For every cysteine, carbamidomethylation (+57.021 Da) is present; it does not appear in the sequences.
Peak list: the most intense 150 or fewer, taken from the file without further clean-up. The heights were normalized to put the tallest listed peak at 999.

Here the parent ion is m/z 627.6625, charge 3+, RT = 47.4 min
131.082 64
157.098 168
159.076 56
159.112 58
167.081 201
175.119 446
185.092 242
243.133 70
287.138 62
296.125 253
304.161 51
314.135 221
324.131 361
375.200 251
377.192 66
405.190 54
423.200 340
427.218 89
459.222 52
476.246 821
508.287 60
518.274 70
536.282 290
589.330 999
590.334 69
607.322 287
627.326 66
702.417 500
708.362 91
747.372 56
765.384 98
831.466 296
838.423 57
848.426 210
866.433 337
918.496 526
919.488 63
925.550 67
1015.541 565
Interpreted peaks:
y(1) 175.12
y(2) 304.16
y(3) 375.20
y(4) 476.25
y(5) 589.33
y(6) 702.42
y(7) 831.47
y(8) 918.50
y(9) 1015.54
b(3) 324.13
b(4) 423.20
b(5) 536.28
b(6) 607.32
b(7) 708.36
b(8) 765.38
b(9) 866.43
y(2)-NH3 287.14
y(4)-NH3 459.22
b(4)-H2O 405.19
b(5)-H2O 518.27
b(8)-H2O 747.37
b(9)-H2O 848.43
a(2) 159.08
a(5) 508.29
internal-PS-CO 157.10
internal-PS-H2O 167.08
internal-PS 185.09
internal-EL 243.13
internal-PSE-H2O 296.13
internal-PSE 314.14
internal-PSEL 427.22
y(5) 13C 590.33
Candidate: EGHVIATGTPSELITAER
Probability: 99%
Modified residues: none
Precursor mass error: +0.9 ppm
Bond coverage: 15 of 17
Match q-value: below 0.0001
Precursor neutral mass: 1879.966 Da
Order not shown by the fragments: E1-H3

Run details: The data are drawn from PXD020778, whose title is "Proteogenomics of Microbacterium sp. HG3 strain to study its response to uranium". The sample material stems from Microbacterium sp. Conditions of this sample: strain: HG3. Proteins were subjected to digestion with trypsin. Analysis was carried out on Q Exactive HF.